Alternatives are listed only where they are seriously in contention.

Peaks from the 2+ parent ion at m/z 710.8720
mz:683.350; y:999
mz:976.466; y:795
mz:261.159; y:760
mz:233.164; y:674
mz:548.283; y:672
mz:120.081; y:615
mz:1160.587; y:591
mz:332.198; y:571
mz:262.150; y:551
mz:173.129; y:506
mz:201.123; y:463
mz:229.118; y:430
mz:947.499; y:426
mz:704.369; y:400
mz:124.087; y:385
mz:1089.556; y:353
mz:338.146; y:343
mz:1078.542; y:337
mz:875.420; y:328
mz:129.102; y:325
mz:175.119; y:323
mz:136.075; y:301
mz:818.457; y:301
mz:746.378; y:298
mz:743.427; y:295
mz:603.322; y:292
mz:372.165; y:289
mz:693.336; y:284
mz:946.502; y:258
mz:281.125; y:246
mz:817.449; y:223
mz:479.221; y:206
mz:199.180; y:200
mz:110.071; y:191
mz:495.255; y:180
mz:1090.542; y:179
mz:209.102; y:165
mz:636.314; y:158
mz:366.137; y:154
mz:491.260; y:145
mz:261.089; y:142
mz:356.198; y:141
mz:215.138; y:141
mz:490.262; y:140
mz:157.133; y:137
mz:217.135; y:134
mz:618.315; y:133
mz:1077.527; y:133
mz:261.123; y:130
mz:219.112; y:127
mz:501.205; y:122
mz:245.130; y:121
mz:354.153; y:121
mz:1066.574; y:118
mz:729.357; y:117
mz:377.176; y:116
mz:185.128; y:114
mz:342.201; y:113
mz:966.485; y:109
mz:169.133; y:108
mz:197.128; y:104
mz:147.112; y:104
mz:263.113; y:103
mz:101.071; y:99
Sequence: LFALTEQQLDSR
Reliability: almost certain, 99%
Formula: C62H101N17O21 | Error: -4.5 ppm | Intensity explained: 36% | Backbone bonds with an ion: 10 of 11 | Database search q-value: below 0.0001 | From protein: Sorting nexin-27 (DPMN_110973, A0A9D4KD14) | Location: 204-215
Explained peaks:
Q immonium	101.071
F immonium	120.081
y1	175.119
a2	233.164
b2	261.159
y2	262.150
b3	332.198
y3	377.176
y4	490.262
y5	618.315
y6-17	729.357
y6	746.378
y7	875.420
y8	976.466
y9	1089.556
y10	1160.587

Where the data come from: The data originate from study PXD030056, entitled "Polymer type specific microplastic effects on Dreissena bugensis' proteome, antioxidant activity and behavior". In terms of species, the sample is from Dreissena rostriformis bugensis. The enzyme used for digestion was trypsin. Acquisition was done on Q Exactive HF-X.